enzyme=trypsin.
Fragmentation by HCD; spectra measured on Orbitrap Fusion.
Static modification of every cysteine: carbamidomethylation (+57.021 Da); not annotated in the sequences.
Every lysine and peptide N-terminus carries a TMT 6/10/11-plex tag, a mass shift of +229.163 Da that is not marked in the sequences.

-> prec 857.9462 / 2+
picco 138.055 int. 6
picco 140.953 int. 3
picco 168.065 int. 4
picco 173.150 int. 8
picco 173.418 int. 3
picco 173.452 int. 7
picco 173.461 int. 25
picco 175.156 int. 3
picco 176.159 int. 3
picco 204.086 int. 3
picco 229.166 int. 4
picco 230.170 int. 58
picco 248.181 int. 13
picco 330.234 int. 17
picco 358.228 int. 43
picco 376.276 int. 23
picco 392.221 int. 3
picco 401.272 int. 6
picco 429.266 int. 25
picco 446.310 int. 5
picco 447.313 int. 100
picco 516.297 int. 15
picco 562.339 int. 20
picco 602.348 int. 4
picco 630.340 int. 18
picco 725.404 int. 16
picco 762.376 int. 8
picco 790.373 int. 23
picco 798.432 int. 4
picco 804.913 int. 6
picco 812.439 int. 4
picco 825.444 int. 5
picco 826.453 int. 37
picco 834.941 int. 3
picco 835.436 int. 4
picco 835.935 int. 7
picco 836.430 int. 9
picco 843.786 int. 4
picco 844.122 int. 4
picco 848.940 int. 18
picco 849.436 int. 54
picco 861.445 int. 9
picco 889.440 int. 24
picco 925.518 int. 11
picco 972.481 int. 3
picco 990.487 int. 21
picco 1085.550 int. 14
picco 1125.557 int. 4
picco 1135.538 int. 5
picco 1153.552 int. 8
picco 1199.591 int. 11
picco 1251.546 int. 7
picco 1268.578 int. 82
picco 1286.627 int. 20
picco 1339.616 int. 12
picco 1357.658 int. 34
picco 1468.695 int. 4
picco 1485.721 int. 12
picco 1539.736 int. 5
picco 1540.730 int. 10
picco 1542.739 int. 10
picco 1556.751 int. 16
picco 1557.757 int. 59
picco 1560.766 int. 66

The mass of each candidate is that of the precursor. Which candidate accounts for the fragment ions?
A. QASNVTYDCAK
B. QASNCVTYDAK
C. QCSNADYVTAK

Candidate B.

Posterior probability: 99%
Marked peaks: {"y2": 447.313, "b9": 1268.578, "whole tag": 230.170, "precursor-NH3++": 849.436, "b1": 358.228, "y5": 826.453, "y10": 1357.658, "b2": 429.266, "b6": 889.440, "y1": 376.276, "b5": 790.373, "b7": 990.487, "y9": 1286.627, "y3": 562.339, "b4": 630.340, "precursor-H2O++": 848.940, "a1": 330.234, "y4": 725.404, "b3": 516.297, "y7": 1085.550, "b10": 1339.616, "y8": 1199.591, "y6": 925.518, "a6": 861.445, "a5": 762.376, "b8": 1153.552, "b9-NH3": 1251.546, "a2": 401.272, "b8-H2O": 1135.538, "a8": 1125.557, "a4": 602.348, "b7-H2O": 972.481}